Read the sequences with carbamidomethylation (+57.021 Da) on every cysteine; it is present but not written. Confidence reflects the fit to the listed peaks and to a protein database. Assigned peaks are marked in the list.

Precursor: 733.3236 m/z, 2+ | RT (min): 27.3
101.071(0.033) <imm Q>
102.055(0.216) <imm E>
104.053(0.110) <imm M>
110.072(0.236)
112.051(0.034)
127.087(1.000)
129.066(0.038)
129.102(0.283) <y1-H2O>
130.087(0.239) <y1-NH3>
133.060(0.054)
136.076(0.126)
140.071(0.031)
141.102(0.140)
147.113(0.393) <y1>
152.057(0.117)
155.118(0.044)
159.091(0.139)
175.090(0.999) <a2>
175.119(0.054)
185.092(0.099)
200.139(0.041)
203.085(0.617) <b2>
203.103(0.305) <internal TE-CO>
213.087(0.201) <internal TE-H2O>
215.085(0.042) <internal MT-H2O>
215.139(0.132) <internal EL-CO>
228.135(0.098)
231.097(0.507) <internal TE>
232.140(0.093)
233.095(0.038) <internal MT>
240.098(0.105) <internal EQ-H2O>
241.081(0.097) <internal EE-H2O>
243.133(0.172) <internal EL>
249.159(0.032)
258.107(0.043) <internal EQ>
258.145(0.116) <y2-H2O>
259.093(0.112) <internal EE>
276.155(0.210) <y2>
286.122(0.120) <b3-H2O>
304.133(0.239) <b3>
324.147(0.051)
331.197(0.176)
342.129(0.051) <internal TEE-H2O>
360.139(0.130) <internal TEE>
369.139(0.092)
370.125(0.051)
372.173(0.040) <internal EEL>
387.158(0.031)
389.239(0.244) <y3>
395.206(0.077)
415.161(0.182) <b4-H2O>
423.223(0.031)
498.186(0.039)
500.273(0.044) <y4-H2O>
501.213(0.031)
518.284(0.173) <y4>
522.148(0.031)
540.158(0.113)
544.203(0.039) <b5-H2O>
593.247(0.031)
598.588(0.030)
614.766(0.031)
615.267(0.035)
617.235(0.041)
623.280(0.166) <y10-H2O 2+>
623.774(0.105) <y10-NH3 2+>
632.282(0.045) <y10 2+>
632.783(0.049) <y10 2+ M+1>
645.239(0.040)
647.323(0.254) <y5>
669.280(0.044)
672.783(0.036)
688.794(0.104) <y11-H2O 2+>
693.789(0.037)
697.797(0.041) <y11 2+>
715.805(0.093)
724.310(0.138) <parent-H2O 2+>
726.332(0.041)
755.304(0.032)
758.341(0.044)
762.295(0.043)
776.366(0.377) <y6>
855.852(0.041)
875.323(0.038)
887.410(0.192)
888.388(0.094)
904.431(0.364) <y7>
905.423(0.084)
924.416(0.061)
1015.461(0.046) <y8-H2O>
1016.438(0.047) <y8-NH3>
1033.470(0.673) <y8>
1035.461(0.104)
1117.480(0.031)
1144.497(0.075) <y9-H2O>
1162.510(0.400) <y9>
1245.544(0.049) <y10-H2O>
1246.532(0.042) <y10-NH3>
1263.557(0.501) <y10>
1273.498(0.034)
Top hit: AMTEEQEEELEK (confident, 99%)
Modifications: none; Formula: C59H96N14O27S; Calculated monoisotopic mass: 1464.6290 Da; Matched intensity: 69%; Neutral mass: 1464.633 Da

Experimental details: The sample originates from Homo sapiens. Sample details: material: peripheral blood mononuclear cell nuclear extract; treatment: none (nuclear proteome); extract: nuclear extract, FASP digest; method: label-free, SAX fractionation; fraction: SAX pH 3. The peptide ions were fragmented by HCD.